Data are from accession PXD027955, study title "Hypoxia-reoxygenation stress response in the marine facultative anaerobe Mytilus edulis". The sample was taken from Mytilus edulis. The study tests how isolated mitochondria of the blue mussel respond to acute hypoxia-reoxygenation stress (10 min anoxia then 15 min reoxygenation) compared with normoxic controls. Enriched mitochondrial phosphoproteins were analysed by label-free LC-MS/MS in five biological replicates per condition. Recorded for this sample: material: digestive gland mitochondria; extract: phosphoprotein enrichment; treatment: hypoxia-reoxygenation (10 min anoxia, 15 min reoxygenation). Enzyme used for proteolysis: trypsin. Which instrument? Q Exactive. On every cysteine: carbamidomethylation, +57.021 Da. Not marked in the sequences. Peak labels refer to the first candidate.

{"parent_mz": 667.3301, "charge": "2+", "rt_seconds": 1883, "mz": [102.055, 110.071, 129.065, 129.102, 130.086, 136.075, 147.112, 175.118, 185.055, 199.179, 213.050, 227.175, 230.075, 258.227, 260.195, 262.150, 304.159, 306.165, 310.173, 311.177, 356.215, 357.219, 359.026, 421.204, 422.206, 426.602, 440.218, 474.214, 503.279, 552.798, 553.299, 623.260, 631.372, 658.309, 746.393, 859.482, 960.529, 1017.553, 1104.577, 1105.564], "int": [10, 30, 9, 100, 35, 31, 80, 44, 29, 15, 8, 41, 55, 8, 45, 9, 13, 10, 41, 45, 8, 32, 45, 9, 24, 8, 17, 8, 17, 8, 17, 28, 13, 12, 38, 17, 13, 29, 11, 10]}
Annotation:
ion	m/z
y1 +K	147.112
y2 +L	260.195
y4 +NE	503.279
y5 +K	631.372
y6 +D	746.393
y7 +I	859.482
y8 +T	960.529
y9 +G	1017.553
y10 +S	1104.577
y10^2+	552.798
b2 +DN	230.075
y1-H2O	129.102
y1-NH3	130.086
b2-NH3	213.050
imm E	102.055
Top candidate: DNSGTIDKNELK
Conf.: very high, 99%
Modifications: none | Matched intensity: 47% | Cleavages seen: 9 of 11 | Protein match: PDCD6 (MEDL_6868, A0A8S3Q8U1) | Protein positions: 130-141 | Organism: Mytilus edulis | Precursor neutral mass: 1332.646 Da | Order not shown by the fragments: D1-N2, N9-E10